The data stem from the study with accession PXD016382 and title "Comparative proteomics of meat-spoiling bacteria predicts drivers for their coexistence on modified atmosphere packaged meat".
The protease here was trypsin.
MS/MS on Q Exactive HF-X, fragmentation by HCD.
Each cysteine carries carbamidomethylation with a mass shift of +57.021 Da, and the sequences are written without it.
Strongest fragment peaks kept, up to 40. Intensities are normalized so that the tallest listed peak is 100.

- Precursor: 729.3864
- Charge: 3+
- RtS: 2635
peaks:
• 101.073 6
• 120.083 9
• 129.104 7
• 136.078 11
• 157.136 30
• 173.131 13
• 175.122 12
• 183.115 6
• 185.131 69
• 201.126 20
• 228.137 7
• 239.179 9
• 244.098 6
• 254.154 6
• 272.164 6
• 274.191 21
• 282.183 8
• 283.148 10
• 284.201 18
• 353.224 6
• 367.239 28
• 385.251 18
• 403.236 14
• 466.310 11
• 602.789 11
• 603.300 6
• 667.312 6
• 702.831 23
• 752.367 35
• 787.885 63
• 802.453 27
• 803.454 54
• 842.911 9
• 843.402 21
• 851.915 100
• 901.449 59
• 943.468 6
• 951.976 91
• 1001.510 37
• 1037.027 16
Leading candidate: LAVTVQAVAESQADREDEVR (confidence 99%)
Formula: C90H152N28O35
Precursor error: +18.2 ppm
Explained intensity: 83%
Taxon: Brochothrix thermosphacta
Measured neutral mass: 2185.137 Da
Residues whose order the peaks leave open: S11-D17
Marked peaks: 175.122 -> y(1), 274.191 -> y(2), 403.236 -> y(3), 602.789 -> y(10)++, 667.312 -> y(11)++, 702.831 -> y(12)++, 752.367 -> y(13)++, 787.885 -> y(14)++, 851.915 -> y(15)++, 901.449 -> y(16)++, 951.976 -> y(17)++, 1001.510 -> y(18)++, 1037.027 -> y(19)++, 185.131 -> b(2), 284.201 -> b(3), 385.251 -> b(4), 842.911 -> y(15)-H2O++, 843.402 -> y(15)-NH3++, 943.468 -> y(17)-NH3++, 367.239 -> b(4)-H2O, 466.310 -> b(5)-H2O, 157.136 -> a(2), 173.131 -> int. VT-CO, 183.115 -> int. VT-H2O, 201.126 -> int. VT, 228.137 -> int. VQ, 254.154 -> int. AVT-H2O, 272.164 -> int. AVT, 101.073 -> Q immonium